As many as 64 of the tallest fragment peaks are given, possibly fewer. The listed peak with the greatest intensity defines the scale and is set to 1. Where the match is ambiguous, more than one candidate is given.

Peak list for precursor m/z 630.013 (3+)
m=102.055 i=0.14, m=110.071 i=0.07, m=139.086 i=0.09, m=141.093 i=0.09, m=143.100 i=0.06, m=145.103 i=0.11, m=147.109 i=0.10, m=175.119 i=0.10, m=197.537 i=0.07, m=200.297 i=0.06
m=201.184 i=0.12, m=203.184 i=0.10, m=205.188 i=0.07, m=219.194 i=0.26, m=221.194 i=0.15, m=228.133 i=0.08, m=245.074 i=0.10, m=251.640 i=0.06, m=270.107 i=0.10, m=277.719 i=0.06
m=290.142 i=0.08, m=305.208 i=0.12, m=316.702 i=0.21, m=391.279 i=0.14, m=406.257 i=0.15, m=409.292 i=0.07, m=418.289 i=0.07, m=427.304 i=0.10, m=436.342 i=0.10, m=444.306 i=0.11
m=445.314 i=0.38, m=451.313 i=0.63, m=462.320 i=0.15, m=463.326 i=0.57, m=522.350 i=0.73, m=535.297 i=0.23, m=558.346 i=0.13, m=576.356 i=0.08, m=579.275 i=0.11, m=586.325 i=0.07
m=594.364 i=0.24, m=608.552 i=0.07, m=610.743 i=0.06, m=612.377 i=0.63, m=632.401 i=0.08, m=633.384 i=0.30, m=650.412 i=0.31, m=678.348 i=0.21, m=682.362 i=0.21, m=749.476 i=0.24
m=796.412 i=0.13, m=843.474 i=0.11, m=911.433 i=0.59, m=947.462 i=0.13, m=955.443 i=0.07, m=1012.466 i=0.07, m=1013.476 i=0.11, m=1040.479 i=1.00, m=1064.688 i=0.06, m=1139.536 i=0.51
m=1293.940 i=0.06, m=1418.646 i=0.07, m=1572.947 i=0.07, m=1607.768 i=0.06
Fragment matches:
ion	m/z
b7	1040.479
y2	522.350
y1	451.313
b6	911.433
b8	1139.536
y3	650.412
y3-NH3	633.384
y4	749.476
b2	535.297
b3	682.362
b1	406.257
immonium E	102.055
b5	796.412
tag ion	305.208
int(DE)	245.074
y3-H2O	632.401
int(VQ)	228.133
Candidate: [iTRAQ8plex]-TQ[Deamidated]FGGDEVVQAK[iTRAQ8plex] 0.99
Mods: an iTRAQ 8-plex tag on the N-terminus, deamidation on Q2 and an iTRAQ 8-plex tag on K12; Elemental formula: C69[13C]14H134N20[15N]2O27; Intensity explained: 48%; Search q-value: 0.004; Source protein: malate dehydrogenase (PTTT1_LOCUS33336, A0A8J9SQU9); Protein's organism: Phaeodactylum tricornutum; Measured neutral mass: 1887.017 Da

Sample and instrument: Sample from Phaeodactylum tricornutum. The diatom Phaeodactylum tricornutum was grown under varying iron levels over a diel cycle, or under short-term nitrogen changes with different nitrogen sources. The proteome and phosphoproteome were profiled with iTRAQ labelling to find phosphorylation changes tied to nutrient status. Sample details: material: cells. The protease here was trypsin. Run on LTQ Orbitrap Velos.